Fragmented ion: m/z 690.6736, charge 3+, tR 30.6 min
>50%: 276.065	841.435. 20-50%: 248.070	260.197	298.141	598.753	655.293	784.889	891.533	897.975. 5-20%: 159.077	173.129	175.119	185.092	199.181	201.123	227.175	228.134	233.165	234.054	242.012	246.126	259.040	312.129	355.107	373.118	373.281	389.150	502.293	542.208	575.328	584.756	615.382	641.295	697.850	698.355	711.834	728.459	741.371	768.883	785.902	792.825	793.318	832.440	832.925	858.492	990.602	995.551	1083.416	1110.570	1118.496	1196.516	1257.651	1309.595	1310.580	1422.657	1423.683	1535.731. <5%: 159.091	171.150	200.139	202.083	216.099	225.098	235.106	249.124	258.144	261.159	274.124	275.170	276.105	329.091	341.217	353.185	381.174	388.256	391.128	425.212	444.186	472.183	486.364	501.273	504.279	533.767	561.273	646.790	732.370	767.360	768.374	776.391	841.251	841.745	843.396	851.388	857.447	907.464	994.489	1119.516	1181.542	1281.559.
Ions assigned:
a2	248.07
y2	260.20
b2	276.07
int(SSH)	312.13
int(NIL)	341.22
y3	373.28
b3	389.15
int(ISSH)	425.21
y4	486.36
y11 2+	697.85
y11 2+ isotope	698.36
y12-H2O 2+	732.37
y12 2+	741.37
y13 2+	784.89
b13 2+	792.83
y14-NH3 2+	832.93
y14 2+	841.44
y7	858.49
y15 2+	897.98
y8	995.55
y9	1110.57
y10	1257.65
Ranking:
#1 DC[+57.0215]IISSHFDHEENILLK [0.99]
Modified residues: carbamidomethylation on C2; Elemental formula: C90H140N24O30S; Calculated mass: 2068.9888 Da; Precursor error: +4.9 ppm; Backbone bonds with an ion: 12 of 16; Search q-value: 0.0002; Neutral mass: 2068.999 Da

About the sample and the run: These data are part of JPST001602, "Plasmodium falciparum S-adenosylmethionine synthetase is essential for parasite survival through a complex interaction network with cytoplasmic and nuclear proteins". Sample conditions: organism: Plasmodium falciparum; strain: NF54; extract: streptavidin pull-down of biotinylated proteins; method: nanoLC-MS/MS Orbitrap Exploris 480 DDA positive mode. Enzymatic digestion was performed using trypsin. The fragments were produced by HCD.